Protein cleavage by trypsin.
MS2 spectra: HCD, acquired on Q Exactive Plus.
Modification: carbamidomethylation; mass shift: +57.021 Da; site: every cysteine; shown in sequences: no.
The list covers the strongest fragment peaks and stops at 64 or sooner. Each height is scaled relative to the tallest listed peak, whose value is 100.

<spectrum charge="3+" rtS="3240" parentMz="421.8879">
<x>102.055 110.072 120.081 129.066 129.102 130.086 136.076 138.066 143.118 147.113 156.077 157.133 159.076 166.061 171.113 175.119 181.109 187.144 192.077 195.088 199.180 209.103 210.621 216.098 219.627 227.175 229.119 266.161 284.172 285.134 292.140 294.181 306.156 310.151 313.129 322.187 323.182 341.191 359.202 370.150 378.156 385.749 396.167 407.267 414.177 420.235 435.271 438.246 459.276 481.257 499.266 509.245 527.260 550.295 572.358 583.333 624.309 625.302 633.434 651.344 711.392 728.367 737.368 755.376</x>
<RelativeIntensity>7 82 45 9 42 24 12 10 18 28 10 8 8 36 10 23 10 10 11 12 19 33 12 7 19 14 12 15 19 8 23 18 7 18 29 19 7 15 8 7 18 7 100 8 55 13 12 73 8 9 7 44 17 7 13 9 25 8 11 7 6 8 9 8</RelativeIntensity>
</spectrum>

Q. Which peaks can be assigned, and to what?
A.
m/z 110.072: imm(H)
m/z 120.081: imm(F)
m/z 129.102: y1-H2O
m/z 130.086: y1-NH3
m/z 138.066: a1
m/z 147.113: y1
m/z 166.061: b1
m/z 195.088: GH internal
m/z 199.180: IL-CO internal
m/z 219.627: y4++
m/z 227.175: IL internal
m/z 229.119: LD internal
m/z 266.161: y2-H2O
m/z 284.172: y2
m/z 285.134: a2
m/z 292.140: PGH internal
m/z 313.129: b2
m/z 323.182: y3-H2O
m/z 341.191: y3
m/z 396.167: b3-H2O
m/z 414.177: b3
m/z 420.235: y4-H2O
m/z 438.246: y4
m/z 499.266: a4
m/z 509.245: b4-H2O
m/z 527.260: b4
m/z 624.309: y6
m/z 737.368: b6-H2O
m/z 755.376: b6

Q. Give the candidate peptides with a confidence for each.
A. {"(fo)-HFTILDAPGHK": 0.90}

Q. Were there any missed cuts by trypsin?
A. Count: 0.

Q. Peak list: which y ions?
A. y1, y2, y3, y4 and y6.